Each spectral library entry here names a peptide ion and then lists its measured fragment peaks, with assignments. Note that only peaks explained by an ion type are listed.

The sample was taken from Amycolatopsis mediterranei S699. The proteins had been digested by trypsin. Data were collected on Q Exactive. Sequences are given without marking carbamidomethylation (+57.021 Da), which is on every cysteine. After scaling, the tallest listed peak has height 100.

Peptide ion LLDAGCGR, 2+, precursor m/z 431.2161
86.097 <100%> Imm-L/I
158.092 <2%> y1-NH3
175.119 <8%> y1
199.180 <41%> a2
201.122 <3%> internal LD-CO
227.175 <8%> b2
229.118 <2%> internal LD
342.202 <3%> b3
449.190 <8%> y4
520.228 <22%> y5
618.229 <1%> y6-NH3
635.255 <47%> y6
748.335 <7%> y7
Match confidence: 99%

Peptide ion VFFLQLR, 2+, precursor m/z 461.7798
72.081 <73%> Imm-V
86.097 <7%> Imm-L/I
120.081 <93%> Imm-F
175.119 <9%> y1
219.149 <65%> a2
247.143 <30%> b2
416.261 <26%> y3
529.343 <31%> y4
676.411 <100%> y5
823.480 <11%> y6
Match confidence: 99%

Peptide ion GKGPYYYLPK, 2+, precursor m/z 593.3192
84.081 <22%> Imm-K-NH3
86.097 <22%> Imm-L/I
129.102 <100%> y1-H2O
130.086 <7%> y1-NH3
136.076 <28%> Imm-Y
147.113 <12%> y1
169.097 <8%> b2-NH3
186.124 <26%> b2
225.135 <3%> b3-H2O
226.155 <6%> y2-H2O
243.144 <2%> b3
244.165 <40%> y2
318.145 <3%> internal GPY
357.250 <7%> y3
424.186 <2%> internal PYY
472.246 <2%> y7^2
481.208 <2%> internal GPYY
520.313 <3%> y4
638.324 <2%> a6
666.329 <2%> b6
683.370 <3%> y5
700.335 <3%> internal PYYYL
846.429 <2%> y6
942.464 <7%> b8
1000.507 <21%> y8
Match confidence: 99%

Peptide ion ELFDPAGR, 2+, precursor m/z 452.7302
70.066 <4%> Imm-P
84.045 <9%> Imm-E-H2O
86.097 <37%> Imm-L/I
102.056 <3%> a1
120.081 <43%> Imm-F
175.120 <5%> y1
200.618 <5%> y4^2
215.139 <33%> a2
232.140 <3%> y2
243.134 <4%> b2
263.102 <13%> internal FD
400.229 <100%> y4
515.256 <12%> y5
662.324 <16%> y6
Match confidence: 99%

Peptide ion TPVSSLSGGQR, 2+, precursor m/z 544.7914
84.045 <6%> Imm-Q-NH3
86.097 <15%> Imm-L/I
101.071 <7%> Imm-Q
159.111 <2%> internal VS-CO
169.133 <19%> internal PV-CO
171.113 <25%> a2
173.128 <2%> internal SL-CO
175.119 <13%> y1
181.096 <9%> b2-H2O
183.112 <6%> internal SL-H2O
187.107 <2%> internal VS
197.128 <12%> internal PV
199.107 <30%> b2
201.123 <7%> internal SL
280.165 <6%> b3-H2O
284.159 <5%> internal PVS
298.176 <15%> b3
367.200 <2%> b4-H2O
385.209 <6%> b4
387.202 <5%> y8-H2O^2
417.220 <10%> y4
454.227 <5%> b5-H2O
472.238 <2%> b5
485.258 <2%> y10-H2O^2
494.264 <22%> y10^2
504.252 <26%> y5
535.782 <2%> p-H2O^2
617.337 <16%> y6
704.366 <29%> y7
791.399 <100%> y8
890.466 <40%> y9
987.518 <3%> y10
Match confidence: 99%